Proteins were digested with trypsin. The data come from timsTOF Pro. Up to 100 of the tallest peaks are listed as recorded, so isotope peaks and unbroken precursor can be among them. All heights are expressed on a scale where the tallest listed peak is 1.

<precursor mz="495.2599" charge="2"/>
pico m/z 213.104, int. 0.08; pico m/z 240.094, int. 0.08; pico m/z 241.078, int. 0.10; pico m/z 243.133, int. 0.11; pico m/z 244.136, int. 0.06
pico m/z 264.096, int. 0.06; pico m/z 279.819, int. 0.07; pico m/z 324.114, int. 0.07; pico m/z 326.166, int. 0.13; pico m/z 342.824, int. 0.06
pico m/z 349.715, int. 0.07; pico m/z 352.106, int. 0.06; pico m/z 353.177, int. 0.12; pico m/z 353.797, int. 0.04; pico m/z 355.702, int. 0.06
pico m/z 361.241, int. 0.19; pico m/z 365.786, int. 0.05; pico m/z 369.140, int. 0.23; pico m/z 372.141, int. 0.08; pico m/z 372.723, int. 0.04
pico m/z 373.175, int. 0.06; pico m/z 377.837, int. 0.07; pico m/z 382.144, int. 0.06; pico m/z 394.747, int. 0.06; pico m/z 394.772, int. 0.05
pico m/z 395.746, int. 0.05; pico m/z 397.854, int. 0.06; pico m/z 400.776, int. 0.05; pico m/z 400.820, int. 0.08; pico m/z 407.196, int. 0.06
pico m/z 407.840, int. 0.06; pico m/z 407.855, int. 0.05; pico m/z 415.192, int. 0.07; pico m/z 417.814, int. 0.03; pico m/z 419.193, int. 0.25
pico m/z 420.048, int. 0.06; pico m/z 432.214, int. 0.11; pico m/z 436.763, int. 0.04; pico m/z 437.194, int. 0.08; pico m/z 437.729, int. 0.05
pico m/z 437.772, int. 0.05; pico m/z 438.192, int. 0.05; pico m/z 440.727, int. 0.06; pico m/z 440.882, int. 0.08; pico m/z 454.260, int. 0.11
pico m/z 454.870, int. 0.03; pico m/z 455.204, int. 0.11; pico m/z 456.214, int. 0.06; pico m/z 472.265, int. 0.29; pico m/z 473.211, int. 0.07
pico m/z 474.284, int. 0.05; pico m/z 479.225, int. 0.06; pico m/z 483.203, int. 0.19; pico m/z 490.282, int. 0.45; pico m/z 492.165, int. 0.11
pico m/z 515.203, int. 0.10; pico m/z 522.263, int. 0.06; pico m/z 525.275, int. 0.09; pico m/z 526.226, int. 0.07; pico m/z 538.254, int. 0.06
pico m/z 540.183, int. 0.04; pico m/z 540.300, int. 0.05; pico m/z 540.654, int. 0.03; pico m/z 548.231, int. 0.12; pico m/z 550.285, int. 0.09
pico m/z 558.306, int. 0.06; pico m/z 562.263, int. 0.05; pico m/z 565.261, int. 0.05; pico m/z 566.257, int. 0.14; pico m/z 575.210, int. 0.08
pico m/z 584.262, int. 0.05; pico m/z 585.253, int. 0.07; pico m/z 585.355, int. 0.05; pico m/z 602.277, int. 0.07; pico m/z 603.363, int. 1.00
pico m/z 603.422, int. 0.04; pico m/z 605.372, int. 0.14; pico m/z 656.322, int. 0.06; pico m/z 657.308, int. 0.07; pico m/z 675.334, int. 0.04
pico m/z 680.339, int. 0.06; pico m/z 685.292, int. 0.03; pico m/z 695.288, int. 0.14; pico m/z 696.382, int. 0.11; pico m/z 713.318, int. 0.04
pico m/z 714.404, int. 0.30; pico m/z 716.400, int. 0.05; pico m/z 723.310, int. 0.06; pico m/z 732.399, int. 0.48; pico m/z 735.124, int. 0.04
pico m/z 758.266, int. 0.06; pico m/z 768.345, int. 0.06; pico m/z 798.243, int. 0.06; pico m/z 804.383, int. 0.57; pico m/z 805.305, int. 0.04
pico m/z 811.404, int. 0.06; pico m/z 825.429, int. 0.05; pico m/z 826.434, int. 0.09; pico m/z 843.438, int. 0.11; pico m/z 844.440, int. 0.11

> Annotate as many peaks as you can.
361.24 y3 +TLK
490.28 y4 +E
603.36 y5 +L
732.40 y6 +E
585.36 y5-H2O
714.40 y6-H2O
843.44 y7-NH3
240.09 b2-H2O
241.08 b2-NH3
369.14 b3-H2O
483.20 b4-NH3
844.44 y7-NH3 isotope

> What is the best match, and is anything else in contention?
EQELETLK
Estimated probability: 0.90